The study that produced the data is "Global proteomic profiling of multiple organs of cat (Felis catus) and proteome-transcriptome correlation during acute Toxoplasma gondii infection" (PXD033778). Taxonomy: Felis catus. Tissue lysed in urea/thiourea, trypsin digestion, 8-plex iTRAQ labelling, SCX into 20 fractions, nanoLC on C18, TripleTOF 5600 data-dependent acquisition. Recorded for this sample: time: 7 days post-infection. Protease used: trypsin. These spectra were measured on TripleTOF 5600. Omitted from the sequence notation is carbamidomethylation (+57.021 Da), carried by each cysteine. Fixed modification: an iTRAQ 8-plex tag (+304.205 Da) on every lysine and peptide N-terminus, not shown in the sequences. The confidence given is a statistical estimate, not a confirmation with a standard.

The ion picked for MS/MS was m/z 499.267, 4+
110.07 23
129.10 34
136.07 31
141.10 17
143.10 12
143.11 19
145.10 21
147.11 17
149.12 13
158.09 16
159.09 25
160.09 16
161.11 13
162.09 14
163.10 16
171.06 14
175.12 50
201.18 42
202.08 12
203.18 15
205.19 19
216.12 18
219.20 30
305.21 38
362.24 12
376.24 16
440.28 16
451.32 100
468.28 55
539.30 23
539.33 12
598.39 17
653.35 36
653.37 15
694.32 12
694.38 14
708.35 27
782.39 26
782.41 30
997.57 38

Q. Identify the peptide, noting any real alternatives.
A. YANEVNSDAGAFK
ID confidence: 0.99
Alternatives: n/a

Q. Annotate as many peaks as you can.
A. imm(Y) = 136.07; intact tag = 305.21; a1 = 440.28; y1 = 451.32; b1 = 468.28; b2 = 539.30; y2 = 598.39; b3 = 653.35; b4 = 782.39